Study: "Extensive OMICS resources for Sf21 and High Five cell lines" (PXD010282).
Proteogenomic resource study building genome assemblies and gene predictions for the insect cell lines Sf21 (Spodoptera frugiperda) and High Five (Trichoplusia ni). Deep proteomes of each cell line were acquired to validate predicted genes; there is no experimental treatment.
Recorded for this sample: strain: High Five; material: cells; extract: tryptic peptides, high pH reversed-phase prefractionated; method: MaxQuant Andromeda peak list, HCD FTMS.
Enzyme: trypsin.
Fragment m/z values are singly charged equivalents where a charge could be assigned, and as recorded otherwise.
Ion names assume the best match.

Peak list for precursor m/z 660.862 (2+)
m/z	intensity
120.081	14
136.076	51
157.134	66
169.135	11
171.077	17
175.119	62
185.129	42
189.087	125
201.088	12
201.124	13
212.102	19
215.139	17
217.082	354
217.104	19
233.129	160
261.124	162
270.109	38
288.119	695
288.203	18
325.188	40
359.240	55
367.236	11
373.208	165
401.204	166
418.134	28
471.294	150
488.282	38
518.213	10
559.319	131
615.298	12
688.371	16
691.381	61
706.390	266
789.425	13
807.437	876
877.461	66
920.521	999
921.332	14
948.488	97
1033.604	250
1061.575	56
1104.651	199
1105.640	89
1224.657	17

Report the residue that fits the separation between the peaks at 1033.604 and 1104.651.
The difference is 71.047, which corresponds to alanine (A), residue mass 71.037.

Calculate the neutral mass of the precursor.
Result 1319.709 Da; calc: (m/z − 1.00728) × 2.

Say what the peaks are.
175.119 y1+; 288.203 y2+; 359.240 y3+; 488.282 y4+; 559.319 y5+; 706.390 y6+; 807.437 y7+; 920.521 y8+; 1033.604 y9+; 1104.651 y10+; 217.082 b2+; 288.119 b3+; 401.204 b4+; 789.425 y7-H2O+; 270.109 b3-H2O+; 189.087 a2+; 373.208 a4+; 157.134 AI-CO internal; 185.129 AI internal; 201.088 EA internal; 215.139 IT internal; 120.081 imm(F)

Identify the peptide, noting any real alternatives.
- SEAIITFAEAIR - 99%

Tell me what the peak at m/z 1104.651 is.
m/z 1104.651 is due to y10+, that is, the last 10 residues (AIITFAEAIR), charge 1+.

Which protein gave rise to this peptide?
Uncharacterized protein LOC113494126 isoform X1 (LOC113494126, A0A7E5VIJ3, Trichoplusia ni), residues 2039 to 2050.

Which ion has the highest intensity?
Peak m/z 920.521 -> y8+: the last 8 residues (ITFAEAIR), charge 1+.

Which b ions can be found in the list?
b2, b3 and b4.